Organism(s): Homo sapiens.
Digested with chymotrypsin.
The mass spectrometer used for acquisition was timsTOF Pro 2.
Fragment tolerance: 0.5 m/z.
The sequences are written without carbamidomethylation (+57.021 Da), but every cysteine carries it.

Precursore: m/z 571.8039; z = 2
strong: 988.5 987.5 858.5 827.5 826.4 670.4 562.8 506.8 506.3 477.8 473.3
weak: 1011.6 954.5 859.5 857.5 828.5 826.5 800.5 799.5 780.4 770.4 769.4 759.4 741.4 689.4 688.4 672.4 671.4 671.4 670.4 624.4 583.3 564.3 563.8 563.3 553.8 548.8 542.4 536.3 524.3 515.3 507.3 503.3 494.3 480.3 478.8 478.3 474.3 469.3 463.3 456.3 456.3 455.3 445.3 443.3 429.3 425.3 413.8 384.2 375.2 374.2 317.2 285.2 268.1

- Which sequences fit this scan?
  MGKGVSKAVEH (0.99)

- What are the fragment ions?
  268.1 is y2-NH3; 285.2 is y2; 317.2 is b3; 374.2 is b4; 375.2 is b4 M+1; 384.2 is y3; 413.8 is y8^2; 445.3 is a5; 455.3 is y4; 473.3 is b5; 474.3 is b5 M+1; 477.8 is y9^2; 506.3 is y10^2; 542.4 is b6-H2O; 562.8 is precursor-H2O^2; 583.3 is y5; 670.4 is y6; 688.4 is b7; 741.4 is b8-H2O; 759.4 is b8; 769.4 is y7; 770.4 is y7 M+1; 826.4 is y8; 858.5 is b9; 859.5 is b9 M+1; 954.5 is y9; 987.5 is b10; 988.5 is b10 M+1; 1011.6 is y10

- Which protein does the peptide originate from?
  Alpha-enolase (ENO1, P06733), residues 58 to 68.

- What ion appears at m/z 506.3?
  m/z 506.3 represents y10^2, namely the last 10 residues (GKGVSKAVEH), charge 2+.